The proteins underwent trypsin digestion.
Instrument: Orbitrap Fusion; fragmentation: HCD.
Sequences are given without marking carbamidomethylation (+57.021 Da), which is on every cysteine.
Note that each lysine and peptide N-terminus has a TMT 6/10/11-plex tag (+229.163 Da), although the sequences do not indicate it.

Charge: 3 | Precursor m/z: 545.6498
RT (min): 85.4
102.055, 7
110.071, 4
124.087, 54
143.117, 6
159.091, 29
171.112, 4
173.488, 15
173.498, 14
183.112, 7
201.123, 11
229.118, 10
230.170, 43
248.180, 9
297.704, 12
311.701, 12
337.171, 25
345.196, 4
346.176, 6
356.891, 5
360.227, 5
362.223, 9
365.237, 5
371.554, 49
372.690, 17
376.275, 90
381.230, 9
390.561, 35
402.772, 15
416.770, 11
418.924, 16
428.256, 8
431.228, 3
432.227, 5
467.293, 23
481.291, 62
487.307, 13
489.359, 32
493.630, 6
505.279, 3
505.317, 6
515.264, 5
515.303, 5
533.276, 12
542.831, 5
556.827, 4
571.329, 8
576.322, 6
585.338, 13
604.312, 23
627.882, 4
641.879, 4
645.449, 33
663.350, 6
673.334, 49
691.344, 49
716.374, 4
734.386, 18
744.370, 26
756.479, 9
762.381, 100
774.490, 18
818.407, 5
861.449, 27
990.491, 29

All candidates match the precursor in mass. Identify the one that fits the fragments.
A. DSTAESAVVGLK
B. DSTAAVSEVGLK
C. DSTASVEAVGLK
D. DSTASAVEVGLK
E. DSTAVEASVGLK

D fits best.

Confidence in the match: high
Fragment ions: 102.055 (imm. E) | 143.117 (int(AV-28)) | 171.112 (int(AV)) | 201.123 (int(VE-28)) | 229.118 (int(VE)) | 230.170 (whole tag) | 345.196 (b1) | 376.275 (y1) | 432.227 (b2) | 489.359 (y2) | 505.279 (a3) | 515.264 (b3-18) | 533.276 (b3) | 542.831 (y9-18^2) | 604.312 (b4) | 645.449 (y4) | 663.350 (a5) | 673.334 (b5-18) | 691.344 (b5) | 734.386 (a6) | 744.370 (b6-18) | 756.479 (y5-18) | 762.381 (b6) | 774.490 (y5) | 861.449 (b7) | 990.491 (b8)